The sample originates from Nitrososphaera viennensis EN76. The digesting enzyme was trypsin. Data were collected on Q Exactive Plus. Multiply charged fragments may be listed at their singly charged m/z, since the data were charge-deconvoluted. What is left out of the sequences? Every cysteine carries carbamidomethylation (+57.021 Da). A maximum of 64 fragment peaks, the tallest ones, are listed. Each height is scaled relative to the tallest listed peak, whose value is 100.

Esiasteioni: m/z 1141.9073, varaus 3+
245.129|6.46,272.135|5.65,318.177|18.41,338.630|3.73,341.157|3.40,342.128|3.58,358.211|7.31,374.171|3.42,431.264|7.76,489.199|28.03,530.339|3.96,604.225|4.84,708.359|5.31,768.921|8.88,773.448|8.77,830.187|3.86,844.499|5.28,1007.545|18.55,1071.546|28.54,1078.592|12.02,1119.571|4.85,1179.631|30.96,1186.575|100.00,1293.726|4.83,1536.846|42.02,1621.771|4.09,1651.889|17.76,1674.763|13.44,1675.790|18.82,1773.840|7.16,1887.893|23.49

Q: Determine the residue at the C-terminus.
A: Lysine [K].

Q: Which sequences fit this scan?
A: DRPPLEYSIDPEFDVNPFLTAYADKVINGK
Conf.: near certain, 99%
Close rivals: none close

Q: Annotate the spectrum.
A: b10 = 1186.575, y14 = 1536.846, y11 = 1179.631, b9 = 1071.546, int(DPEF) = 489.199, b16 = 1887.893, y9 = 1007.545, y3 = 318.177, b14 = 1674.763, y10 = 1078.592, y14++ = 768.921, y7 = 773.448, y4 = 431.264, int(PFL) = 358.211, b15 = 1773.840, int(PF) = 245.129, b2 = 272.135, b6 = 708.359, y8 = 844.499, y20++ = 1119.571, y5 = 530.339, int(DPE) = 342.128, int(PEF) = 374.171

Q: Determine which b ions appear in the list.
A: b2, b6, b9, b10, b14, b15 and b16.